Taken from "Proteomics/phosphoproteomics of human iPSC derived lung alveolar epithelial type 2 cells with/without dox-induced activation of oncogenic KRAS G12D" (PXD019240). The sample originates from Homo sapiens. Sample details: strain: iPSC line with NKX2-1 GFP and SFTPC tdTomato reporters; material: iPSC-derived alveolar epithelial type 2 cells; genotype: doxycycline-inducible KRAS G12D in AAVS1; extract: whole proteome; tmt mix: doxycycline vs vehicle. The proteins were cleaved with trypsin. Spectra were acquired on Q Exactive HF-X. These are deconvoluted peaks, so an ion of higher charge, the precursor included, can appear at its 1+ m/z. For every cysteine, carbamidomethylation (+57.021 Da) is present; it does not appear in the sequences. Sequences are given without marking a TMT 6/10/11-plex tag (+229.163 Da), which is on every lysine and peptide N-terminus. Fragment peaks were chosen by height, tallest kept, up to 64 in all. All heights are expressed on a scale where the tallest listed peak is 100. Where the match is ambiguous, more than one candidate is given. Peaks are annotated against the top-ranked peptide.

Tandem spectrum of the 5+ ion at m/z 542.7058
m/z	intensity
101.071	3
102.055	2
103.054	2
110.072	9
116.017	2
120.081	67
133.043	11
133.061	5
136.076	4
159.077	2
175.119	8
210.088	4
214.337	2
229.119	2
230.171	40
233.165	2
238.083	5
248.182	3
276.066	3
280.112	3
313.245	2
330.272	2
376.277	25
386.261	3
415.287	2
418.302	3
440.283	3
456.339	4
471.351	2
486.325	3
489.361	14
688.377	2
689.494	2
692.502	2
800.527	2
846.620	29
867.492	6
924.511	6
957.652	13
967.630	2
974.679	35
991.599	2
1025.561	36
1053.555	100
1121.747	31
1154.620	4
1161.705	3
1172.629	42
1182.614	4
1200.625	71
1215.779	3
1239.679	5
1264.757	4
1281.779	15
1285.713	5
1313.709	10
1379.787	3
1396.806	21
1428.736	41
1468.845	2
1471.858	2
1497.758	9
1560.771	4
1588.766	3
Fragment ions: y1 +K (376.277), y2 +I (489.361), y3 +K (846.620), y4 +Q (974.679), y5 +F (1121.747), y6 +C (1281.779), y7 +D (1396.806), b6 (867.492), b7 +G (924.511), b8 +E (1053.555), b9 +F (1200.625), b10 +I (1313.709), b11 +D (1428.736), b12 +C (1588.766), y2-H2O (471.351), y4-NH3 (957.652), y6-NH3 (1264.757), y7-NH3 (1379.787), b2-NH3 (440.283), b9-H2O (1182.614), a8 (1025.561), a9 (1172.629), a10 (1285.713), a12 (1560.771), internal ID (229.119), internal DC (276.066), internal QK (486.325), Q immonium (101.071), E immonium (102.055), F immonium (120.081), C(cam) immonium (133.043), intact tag (230.171)
Candidates, best first:
1. ARPPSEGEFIDCFQKIK: 99%
Modifications: only the fixed ones | Monoisotopic mass: 2708.4928 Da | Mass error: -0.1 ppm | Protein match: Epidermal growth factor receptor kinase substrate 8-like protein 2 (EPS8L2, Q9H6S3) | Location: 306-322 | Observed mass: 2708.493 Da | Stretches of unproven order: A1-E6